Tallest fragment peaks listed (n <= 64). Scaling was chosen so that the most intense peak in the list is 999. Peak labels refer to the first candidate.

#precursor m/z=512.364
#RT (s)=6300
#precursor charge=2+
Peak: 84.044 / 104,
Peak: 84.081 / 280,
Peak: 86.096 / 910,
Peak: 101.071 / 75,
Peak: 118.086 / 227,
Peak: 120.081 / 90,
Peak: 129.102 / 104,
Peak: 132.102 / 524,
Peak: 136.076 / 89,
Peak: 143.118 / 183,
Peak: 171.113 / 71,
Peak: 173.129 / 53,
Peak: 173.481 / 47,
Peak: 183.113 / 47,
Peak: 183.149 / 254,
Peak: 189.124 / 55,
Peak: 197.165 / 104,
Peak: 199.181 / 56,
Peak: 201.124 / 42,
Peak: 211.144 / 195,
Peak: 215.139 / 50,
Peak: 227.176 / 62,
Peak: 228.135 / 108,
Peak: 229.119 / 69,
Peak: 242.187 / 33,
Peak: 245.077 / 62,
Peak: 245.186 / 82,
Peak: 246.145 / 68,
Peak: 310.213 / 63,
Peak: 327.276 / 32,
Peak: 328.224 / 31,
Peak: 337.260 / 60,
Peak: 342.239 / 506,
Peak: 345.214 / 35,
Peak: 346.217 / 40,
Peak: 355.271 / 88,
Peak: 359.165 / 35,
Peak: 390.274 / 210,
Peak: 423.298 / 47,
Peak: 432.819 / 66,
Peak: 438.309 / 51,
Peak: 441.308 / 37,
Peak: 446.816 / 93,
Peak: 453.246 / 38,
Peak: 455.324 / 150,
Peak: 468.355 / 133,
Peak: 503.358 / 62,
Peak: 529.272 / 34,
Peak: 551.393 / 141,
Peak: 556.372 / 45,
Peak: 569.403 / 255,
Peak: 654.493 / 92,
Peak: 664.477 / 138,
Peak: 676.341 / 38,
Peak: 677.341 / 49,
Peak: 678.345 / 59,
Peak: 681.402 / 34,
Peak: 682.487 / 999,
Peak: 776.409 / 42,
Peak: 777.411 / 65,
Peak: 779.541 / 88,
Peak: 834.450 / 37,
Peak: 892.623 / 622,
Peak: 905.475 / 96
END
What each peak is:
ion	m/z
imm. K-NH3	84.081
imm. L/I	86.096
y1	132.102
int. LP-CO	183.149
int. LP	211.144
int. LT	215.139
y2-H2O	227.176
b2	242.187
y2	245.186
int. LLT-H2O	310.213
a3	327.276
int. LLT	328.224
b3-H2O	337.260
y3	342.239
b3	355.271
b7++	390.274
int. LLLT	441.308
b8++	446.816
y4	455.324
b4	468.355
parent-H2O++	503.358
b5-H2O	551.393
y5	556.372
b5	569.403
a6	654.493
b6-H2O	664.477
b6	682.487
b7	779.541
b8	892.623
First choice: KLLLTLPLL, 0.99
Modifications: none
Formula: C51H94N10O11
Theoretical neutral mass: 1022.7104 Da
Bonds covered: 7 of 8
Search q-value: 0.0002
Protein's organism: Homo sapiens
Precursor neutral mass: 1022.713 Da
Order not fixed by the main ion series: K1-L2

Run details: This one is from Homo sapiens. Recorded for this sample: run type: fraction series; strain: SK-N-MC expressing HLA-A*02:01; material: cells; health: Ewing sarcoma; treatment: interferon gamma; dose: 100 IU/mL; time: 24 h; extract: HLA class I peptides (bb7.2 immunoprecipitation); fraction: 3. Protease: none. Precursors were fragmented using HCD; instrument: Orbitrap Fusion.